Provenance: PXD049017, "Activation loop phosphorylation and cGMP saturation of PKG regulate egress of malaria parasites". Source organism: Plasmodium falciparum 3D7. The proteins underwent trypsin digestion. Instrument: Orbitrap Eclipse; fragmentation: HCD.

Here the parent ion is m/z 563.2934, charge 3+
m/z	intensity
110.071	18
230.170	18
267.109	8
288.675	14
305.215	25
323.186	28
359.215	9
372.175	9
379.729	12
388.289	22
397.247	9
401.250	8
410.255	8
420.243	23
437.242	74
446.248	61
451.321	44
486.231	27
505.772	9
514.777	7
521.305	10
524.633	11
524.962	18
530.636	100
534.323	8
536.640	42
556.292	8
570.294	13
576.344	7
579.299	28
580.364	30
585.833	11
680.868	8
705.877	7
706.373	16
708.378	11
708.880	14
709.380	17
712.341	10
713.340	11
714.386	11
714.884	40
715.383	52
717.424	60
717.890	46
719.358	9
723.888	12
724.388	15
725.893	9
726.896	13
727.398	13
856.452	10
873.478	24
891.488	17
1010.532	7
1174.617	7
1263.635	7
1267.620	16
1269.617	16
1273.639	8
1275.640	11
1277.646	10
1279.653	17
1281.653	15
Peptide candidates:
1) (tmtpro)-DRS(ph)LDHEK(tmtpro) (0.99)
Modified residues: a TMTpro tag on the N-terminus, phosphorylation on S3 and a TMTpro tag on K8 | Chemical formula: C56[13C]14H117N16[15N]4O25P | Calculated mass: 1686.8587 Da | Mass error: -0.2 ppm | Intensity explained: 44% | Cleavages seen: 6 of 7 | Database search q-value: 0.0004 | Protein's organism: Plasmodium falciparum | Observed mass: 1686.858 Da
Explained peaks: [(530.636, "precursor-H3PO4³⁺"), (437.242, "b5-H3PO4²⁺"), (717.424, "y3"), (451.321, "y1"), (580.364, "y2"), (323.186, "b3-H3PO4²⁺"), (486.231, "b5²⁺"), (305.215, "intact tag"), (873.478, "b5-H3PO4"), (420.243, "b1"), (110.071, "immonium H"), (288.675, "b2²⁺"), (570.294, "b7-H3PO4²⁺"), (379.729, "b4-H3PO4²⁺"), (585.833, "y7-H3PO4²⁺"), (372.175, "b3²⁺"), (359.215, "y3²⁺"), (505.772, "b6-H3PO4²⁺"), (267.109, "HE internal"), (1010.532, "b6-H3PO4"), (576.344, "b2")]